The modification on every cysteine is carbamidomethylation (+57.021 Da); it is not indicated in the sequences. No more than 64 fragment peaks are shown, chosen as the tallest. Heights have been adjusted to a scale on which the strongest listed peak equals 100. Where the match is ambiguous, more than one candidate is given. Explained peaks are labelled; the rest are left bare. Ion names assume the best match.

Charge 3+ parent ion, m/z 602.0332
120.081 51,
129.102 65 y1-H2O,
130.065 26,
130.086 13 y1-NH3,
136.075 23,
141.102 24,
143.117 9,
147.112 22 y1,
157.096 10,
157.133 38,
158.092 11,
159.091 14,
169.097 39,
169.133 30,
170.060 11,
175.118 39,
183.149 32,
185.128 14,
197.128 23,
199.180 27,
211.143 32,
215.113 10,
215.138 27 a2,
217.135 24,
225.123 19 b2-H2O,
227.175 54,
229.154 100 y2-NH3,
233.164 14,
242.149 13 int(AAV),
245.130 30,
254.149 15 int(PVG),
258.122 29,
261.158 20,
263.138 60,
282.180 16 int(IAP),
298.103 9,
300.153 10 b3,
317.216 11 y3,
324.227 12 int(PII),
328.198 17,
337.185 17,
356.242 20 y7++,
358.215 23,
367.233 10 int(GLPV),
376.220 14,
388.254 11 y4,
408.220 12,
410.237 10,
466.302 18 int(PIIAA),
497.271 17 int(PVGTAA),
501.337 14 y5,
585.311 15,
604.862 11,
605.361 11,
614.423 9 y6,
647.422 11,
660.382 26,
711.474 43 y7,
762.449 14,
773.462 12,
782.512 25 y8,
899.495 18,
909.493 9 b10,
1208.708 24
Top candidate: ELGLPVGTAAIAPIIAAVK - almost certain, 99%
Modifications: none
Molecular formula: C84H146N20O23
Precursor mass error: -5.1 ppm
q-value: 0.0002
Neutral mass: 1803.078 Da

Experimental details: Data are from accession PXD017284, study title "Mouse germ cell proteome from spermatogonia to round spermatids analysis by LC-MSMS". The sample derives from Mus musculus. The sample: material: male germ cells; fraction: fraction 5. The protein sample was treated with trypsin for digestion. Instrument: Q Exactive HF; fragmentation: HCD.